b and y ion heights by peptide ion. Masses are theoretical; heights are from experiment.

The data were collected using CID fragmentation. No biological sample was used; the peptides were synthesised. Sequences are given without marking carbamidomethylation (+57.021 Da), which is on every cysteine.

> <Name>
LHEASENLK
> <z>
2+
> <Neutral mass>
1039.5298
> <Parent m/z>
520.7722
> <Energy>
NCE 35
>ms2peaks
147.113: 1% y1
226.119: 1% b4^2
251.150: 51% b2
252.145: 5% y4^2
260.197: 1% y2
331.179: 1% y6^2
334.156: 1% b6^2
374.240: 5% y3
380.193: 20% b3
391.177: 1% b7^2
395.701: 1% y7^2
447.719: 1% b8^2
451.230: 4% b4
464.230: 69% y8^2
503.282: 55% y4
538.262: 1% b5
590.314: 9% y5
661.352: 32% y6
667.305: 3% b6
781.348: 6% b7
790.394: 100% y7
894.432: 10% b8
927.453: 1% y8

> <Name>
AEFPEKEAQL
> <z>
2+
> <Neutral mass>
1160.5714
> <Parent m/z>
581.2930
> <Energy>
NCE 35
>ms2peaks
201.087: 15% b2
260.160: 5% y2
331.198: 2% y3
348.155: 30% b3
359.193: 1% y6^2
407.719: 13% y7^2
416.198: 8% b7^2
445.208: 2% b4
451.716: 5% b8^2
460.240: 9% y4
481.253: 100% y8^2
515.746: 63% b9^2
545.774: 1% y9^2
574.251: 2% b5
588.335: 3% y5
702.346: 3% b6
717.378: 2% y6
814.430: 73% y7
831.388: 6% b7
902.425: 20% b8
961.499: 14% y8
1030.484: 9% b9

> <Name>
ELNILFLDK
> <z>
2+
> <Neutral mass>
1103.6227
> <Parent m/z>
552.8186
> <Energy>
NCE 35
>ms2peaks
243.134: 3% b2
262.140: 7% y2
318.192: 1% y5^2
357.177: 4% b3
375.224: 18% y3
431.755: 4% y7^2
470.261: 4% b4
488.297: 2% y8^2
522.292: 56% y4
583.345: 3% b5
635.376: 100% y5
730.413: 2% b6
748.460: 16% y6
843.497: 1% b7
862.503: 15% y7
958.524: 3% b8
975.587: 1% y8